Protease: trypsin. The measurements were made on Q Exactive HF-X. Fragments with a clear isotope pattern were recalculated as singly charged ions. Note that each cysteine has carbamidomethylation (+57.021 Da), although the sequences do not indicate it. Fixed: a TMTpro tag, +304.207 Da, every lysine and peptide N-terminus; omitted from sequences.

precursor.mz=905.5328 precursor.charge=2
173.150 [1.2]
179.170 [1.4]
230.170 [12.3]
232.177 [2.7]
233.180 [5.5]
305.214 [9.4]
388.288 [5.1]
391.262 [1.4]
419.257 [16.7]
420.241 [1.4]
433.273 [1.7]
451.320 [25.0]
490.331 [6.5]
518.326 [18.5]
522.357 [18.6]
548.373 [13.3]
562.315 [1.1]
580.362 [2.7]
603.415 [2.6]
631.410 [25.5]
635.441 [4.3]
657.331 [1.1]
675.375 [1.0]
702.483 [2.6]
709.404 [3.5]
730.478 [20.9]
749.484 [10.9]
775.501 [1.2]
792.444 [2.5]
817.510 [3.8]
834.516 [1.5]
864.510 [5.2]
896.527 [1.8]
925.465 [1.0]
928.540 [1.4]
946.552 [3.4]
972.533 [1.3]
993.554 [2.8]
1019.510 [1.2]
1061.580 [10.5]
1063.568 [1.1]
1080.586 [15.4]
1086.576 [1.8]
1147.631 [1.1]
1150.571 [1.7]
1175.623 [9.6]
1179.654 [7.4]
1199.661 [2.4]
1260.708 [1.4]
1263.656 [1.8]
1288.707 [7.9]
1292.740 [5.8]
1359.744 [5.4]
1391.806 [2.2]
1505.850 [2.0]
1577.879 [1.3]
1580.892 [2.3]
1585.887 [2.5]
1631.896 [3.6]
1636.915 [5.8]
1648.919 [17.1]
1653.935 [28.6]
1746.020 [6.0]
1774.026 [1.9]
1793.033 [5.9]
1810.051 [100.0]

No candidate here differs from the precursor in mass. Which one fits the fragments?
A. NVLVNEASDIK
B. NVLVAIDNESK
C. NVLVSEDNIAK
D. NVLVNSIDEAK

Answer: C

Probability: 0.99
Assignments: 305.214 is whole tag, 391.262 is a1, 419.257 is b1, 451.320 is y1, 490.331 is a2, 518.326 is b2, 522.357 is y2, 603.415 is a3, 631.410 is b3, 635.441 is y3, 702.483 is a4, 730.478 is b4, 749.484 is y4, 817.510 is b5, 864.510 is y5, 896.527 is precursor-H2O(2+), 928.540 is b6-H2O, 946.552 is b6, 993.554 is y6, 1061.580 is b7, 1063.568 is y7-NH3, 1080.586 is y7, 1147.631 is a8, 1175.623 is b8, 1179.654 is y8, 1260.708 is a9, 1288.707 is b9, 1292.740 is y9, 1359.744 is b10, 1391.806 is y10, 1810.051 is precursor